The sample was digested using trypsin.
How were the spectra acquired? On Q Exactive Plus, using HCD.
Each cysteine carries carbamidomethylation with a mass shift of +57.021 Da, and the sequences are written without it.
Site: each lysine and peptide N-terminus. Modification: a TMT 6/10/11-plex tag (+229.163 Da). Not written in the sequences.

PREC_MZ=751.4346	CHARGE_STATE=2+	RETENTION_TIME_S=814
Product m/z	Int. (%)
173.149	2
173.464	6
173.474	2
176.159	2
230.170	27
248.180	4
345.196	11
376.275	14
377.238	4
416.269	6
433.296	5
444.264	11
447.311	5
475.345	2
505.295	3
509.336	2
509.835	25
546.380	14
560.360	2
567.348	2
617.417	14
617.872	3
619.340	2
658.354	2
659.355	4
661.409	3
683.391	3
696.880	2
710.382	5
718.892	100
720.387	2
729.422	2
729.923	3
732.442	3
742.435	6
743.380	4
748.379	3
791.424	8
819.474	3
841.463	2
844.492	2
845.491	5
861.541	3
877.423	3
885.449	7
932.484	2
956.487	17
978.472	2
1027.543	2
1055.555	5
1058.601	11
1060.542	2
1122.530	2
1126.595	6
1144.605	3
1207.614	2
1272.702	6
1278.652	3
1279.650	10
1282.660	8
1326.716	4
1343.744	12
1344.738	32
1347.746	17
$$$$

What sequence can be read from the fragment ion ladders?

Neutral precursor mass: 1500.855 Da, from m/z 751.4346 at charge 2+.

y series, read from the C-terminus, beginning at water plus a proton (19.018):
y1 376.275: +357.257 = K(+229.16)
y2 475.345: +99.070 = V
y3 546.380: +71.035 = A
y4 617.417: +71.037 = A
y5 732.442: +115.025 = D
y6 819.474: +87.032 = S
y? 1058.601: +239.127 = an unresolved gap
What remains between the final y ion and the whole peptide (MH+)? 443.26 = maybe D + V, after taking off the terminal +229.16; order not shown

b ladder from the N-terminus, baseline proton = 1.007:
b1 345.196: +344.189 = D with the terminal +229.16
b2 444.264: +99.068 = V
b? 683.391: +239.127 = an unresolved gap
b? 885.449: +202.058 = maybe A + M, or D + S; order not shown
b? 956.487: +71.038 = A
b? 1126.595: +170.108 = maybe A + V, or G + L/I; order not shown
Last b ion to whole peptide (MH+, less water): 357.26 = K(+229.16)

Sequence with mass gaps: DV(239.127 Da)SDAAVK.

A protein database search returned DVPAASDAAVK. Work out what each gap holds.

Gap 239.127 -> PAA (239.127)
Total: 1500.855 Da calculated, 1500.855 Da from the precursor.

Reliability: confident, 99%
Ion assignments:
376.28: y1
475.35: y2
546.38: y3
617.42: y4
732.44: y5
819.47: y6
1058.60: y9
345.20: b1
444.26: b2
683.39: b5
885.45: b7
956.49: b8
1126.60: b10
416.27: a2
742.44: parent-H2O++
230.17: intact tag